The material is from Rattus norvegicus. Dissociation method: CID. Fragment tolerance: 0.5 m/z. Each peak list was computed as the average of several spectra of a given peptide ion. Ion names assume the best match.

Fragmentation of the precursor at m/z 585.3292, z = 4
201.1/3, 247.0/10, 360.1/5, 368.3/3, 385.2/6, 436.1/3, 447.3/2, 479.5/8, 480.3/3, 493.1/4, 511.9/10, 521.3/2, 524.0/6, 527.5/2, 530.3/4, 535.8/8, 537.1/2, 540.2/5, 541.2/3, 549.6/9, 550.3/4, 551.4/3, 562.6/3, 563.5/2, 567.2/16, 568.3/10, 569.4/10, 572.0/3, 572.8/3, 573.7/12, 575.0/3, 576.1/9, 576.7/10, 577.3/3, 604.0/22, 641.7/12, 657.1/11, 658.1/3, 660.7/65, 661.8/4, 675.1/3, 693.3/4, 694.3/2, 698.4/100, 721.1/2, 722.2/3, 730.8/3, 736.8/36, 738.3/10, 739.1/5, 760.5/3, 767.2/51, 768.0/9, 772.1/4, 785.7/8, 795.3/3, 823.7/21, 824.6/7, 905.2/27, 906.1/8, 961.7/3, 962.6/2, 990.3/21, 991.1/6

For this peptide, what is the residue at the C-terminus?
R, arginine.

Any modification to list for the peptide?
No modification to report.

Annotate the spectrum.
657.1 -> y_11²⁺; 738.3 -> y_12²⁺ +Y; 767.2 -> y_13²⁺ +G; 511.9 -> y_13³⁺; 823.7 -> y_14²⁺ +L; 549.6 -> y_14³⁺; 604.0 -> y_15³⁺ +Y; 961.7 -> y_16²⁺ +L; 641.7 -> y_16³⁺; 990.3 -> y_17²⁺ +G; 660.7 -> y_17³⁺; 698.4 -> y_18³⁺ +I; 736.8 -> y_19³⁺ +D; 247.0 -> b_2 +MD; 360.1 -> b_3 +I; 693.3 -> b_6 +GLY; 905.2 -> y_15²⁺ or b_16²⁺; 694.3 -> b_6 iso1

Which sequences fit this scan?
* MDIGLYLGYELLSAIRNLKR: confident, 99%

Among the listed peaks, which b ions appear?
b2, b3 and b6.

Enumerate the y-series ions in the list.
y11, y12, y13, y14, y15, y16, y17, y18 and y19.

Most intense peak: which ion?
m/z 698.4, ion y_18³⁺, the last 18 residues (IGLYLGYELLSAIRNLKR), charge 3+.

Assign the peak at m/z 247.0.
m/z 247.0 is identified as b_2, representing the first 2 residues (MD), charge 1+.